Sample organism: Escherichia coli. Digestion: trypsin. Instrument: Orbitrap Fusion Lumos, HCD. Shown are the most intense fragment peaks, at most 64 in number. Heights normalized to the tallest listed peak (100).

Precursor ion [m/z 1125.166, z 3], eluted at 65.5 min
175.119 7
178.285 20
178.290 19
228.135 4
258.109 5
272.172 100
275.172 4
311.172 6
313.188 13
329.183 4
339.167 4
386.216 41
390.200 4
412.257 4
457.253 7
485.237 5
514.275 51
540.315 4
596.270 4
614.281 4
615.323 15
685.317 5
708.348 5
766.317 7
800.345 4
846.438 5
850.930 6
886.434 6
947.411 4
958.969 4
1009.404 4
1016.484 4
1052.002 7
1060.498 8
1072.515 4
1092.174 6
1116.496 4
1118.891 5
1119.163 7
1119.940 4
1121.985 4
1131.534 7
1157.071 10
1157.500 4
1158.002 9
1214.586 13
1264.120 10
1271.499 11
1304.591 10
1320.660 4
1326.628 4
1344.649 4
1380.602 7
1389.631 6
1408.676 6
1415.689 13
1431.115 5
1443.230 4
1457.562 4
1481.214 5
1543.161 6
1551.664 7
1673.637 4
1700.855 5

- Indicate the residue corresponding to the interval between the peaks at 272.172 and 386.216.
  The peaks are 114.044 apart, matching asparagine (N) with residue mass 114.043.

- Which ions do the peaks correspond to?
  175.119 y1 +R, 272.172 y2 +P, 386.216 y3 +N, 457.253 y4 +A, 514.275 y5 +G, 615.323 y6 +T, 766.317 y7 +C[+47.9847], 1009.404 y9 +DQ, 1271.499 y11 +FD, 1457.562 y13 +DA, 1673.637 y15 +SE, 1121.985 y20++, 1157.500 y21++ +A, 1380.602 y25++, 258.109 b3 +EAG, 485.237 b5 +VQ, 614.281 b6 +E, 685.317 b7 +A, 800.345 b8 +D, 947.411 b9 +F, 1060.498 b10 +L, 1131.534 b11 +A, 1344.649 b13 +NV, 1700.855 b16 +DKL, 850.930 b16++, 958.969 b18++ +SE, 1016.484 b19++ +D, 1052.002 b20++ +A, 1304.591 b24++, 1551.664 b29++, 339.167 b4-H2O, 596.270 b6-H2O, 1326.628 b13-H2O, 1543.161 b29-NH3++, 1119.163 prec-H2O+++, 228.135 int. VQ, 1158.002 y21++ M+1

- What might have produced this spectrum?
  {"EAGVQEADFLANVDKLSEDAFDDQC[+47.9847]TGANPR": "90%"}

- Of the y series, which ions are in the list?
  y1, y2, y3, y4, y5, y6, y7, y9, y11, y13, y15, y20, y21 and y25.

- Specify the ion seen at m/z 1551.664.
  Peak m/z 1551.664 -> b29++: the first 29 residues (EAGVQEADFLANVDKLSEDAFDDQCTGAN), charge 2+.